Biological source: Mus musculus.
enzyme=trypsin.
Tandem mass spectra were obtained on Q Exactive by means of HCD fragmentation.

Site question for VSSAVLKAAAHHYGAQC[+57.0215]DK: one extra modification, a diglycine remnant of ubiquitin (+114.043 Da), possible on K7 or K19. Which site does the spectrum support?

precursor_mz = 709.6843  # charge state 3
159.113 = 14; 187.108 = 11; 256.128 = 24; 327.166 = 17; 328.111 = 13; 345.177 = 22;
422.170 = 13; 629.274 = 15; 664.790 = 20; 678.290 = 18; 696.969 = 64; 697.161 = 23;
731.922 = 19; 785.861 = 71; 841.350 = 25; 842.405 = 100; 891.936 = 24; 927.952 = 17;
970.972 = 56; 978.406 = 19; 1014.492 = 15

The observation of y12++ at 664.790, y7 at 841.350 and y8 at 978.406 is consistent with K7 and inconsistent with K19. site: K7 | peptide: VSSAVLK[+114.0429]AAAHHYGAQC[+57.0215]DK.

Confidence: firm
Fragment annotation:
* 159.113 = a2
* 187.108 = b2
* 256.128 = b3-H2O
* 327.166 = b4-H2O
* 345.177 = b4
* 422.170 = y3
* 629.274 = y11++
* 664.790 = y12++
* 678.290 = y6
* 785.861 = y13++
* 841.350 = y7
* 842.405 = y14++
* 891.936 = y15++
* 970.972 = y17++
* 978.406 = y8
* 1014.492 = y18++